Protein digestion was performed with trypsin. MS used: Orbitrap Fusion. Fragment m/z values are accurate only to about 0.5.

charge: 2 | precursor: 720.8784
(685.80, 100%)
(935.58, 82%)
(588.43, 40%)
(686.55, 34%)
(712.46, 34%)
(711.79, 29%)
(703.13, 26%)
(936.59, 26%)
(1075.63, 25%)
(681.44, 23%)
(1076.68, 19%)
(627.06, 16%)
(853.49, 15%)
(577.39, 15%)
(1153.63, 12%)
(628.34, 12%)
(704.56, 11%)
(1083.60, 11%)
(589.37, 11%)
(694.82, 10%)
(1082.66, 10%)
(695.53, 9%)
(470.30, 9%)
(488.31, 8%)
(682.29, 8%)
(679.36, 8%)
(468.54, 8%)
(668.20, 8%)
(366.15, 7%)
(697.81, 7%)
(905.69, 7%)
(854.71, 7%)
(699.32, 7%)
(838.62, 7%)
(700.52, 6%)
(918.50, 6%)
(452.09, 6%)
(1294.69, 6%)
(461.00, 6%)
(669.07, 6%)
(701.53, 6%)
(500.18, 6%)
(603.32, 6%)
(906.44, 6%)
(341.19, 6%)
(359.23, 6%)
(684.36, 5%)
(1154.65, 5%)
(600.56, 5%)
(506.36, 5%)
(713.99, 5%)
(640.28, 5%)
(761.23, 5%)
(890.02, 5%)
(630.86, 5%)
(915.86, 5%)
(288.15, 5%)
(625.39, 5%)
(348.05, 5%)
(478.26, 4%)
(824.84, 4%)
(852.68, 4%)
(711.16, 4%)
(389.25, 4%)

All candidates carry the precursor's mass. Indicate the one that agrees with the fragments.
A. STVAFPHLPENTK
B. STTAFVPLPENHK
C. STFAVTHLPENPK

Best fit: A
How many b and y ions match? 15 for A, 3 for B and 7 for C.

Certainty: secure, 99%
Annotation: 935.58: y8, 588.43: y5, 711.79: p-H2O^2, 936.59: y8 iso1, 627.06: y11^2, 853.49: b8, 577.39: y10^2, 1153.63: y10, 589.37: y5 iso1, 1082.66: y9, 488.31: b5-H2O, 838.62: y7, 918.50: y8-NH3, 1294.69: b12, 603.32: b6, 341.19: b4-H2O, 359.23: b4, 684.36: y6-NH3, 1154.65: y10 iso1, 506.36: b5, 288.15: b3, 478.26: a5